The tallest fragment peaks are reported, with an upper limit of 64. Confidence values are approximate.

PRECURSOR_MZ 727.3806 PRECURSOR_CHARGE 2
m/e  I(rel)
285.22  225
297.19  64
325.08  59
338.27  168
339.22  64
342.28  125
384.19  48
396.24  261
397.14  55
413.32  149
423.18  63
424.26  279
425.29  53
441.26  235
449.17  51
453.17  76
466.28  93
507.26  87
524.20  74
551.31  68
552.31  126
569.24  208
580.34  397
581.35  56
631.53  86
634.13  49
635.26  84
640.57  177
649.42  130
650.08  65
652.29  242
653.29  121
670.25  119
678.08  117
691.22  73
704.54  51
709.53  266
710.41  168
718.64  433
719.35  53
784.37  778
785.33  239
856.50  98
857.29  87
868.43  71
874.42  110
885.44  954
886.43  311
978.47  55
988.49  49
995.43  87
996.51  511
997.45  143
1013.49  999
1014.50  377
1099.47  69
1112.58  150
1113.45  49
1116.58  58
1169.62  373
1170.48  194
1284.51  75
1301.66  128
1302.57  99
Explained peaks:
338.27 → y3
466.28 → y4
580.34 → y5
784.37 → y7
885.44 → y8
1013.49 → y9
507.26 → y9^2+
1112.58 → y10
1169.62 → y11
649.42 → y12^2+
678.08 → y13^2+
285.22 → b3
342.28 → b4
441.26 → b5
569.24 → b6
670.25 → b7
874.42 → b9
988.49 → b10
1116.58 → b11
1301.66 → b13
449.17 → y4-NH3
868.43 → y8-NH3
995.43 → y9-H2O
996.51 → y9-NH3
325.08 → b4-NH3
423.18 → b5-H2O
424.26 → b5-NH3
551.31 → b6-H2O
552.31 → b6-NH3
652.29 → b7-H2O
856.50 → b9-H2O
1099.47 → b11-NH3
1284.51 → b13-NH3
413.32 → a5
718.64 → p-H2O^2+
425.29 → b5-NH3 13C
581.35 → y5 13C
785.33 → y7 13C
886.43 → y8 13C
997.45 → y9-NH3 13C
1014.50 → y9 13C
1113.45 → y10 13C
1170.48 → y11 13C
1302.57 → b13 13C
Candidates, best first:
1. VGQGVQTGFNQGQK(+6): 0.99
Modified residues: a heavy SILAC label on K14
Formula: C55[13C]6H98N20O21
Mass error: +3.4 ppm
Intensity explained: 83%
Bonds covered: 11 of 13
From protein: Suprabasin (Sbsn, Q8CIT9)
Taxon: Mus musculus
Stretches of unproven order: G8-F9, G12-Q13

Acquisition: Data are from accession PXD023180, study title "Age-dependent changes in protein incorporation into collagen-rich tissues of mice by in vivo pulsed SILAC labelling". The sample originates from Mus musculus. Experimental condition: treatment: pulsed SILAC heavy lysine diet. Digestion: trypsin. MS2 fragmentation method: CID. Fragment m/z values are accurate only to about 0.5.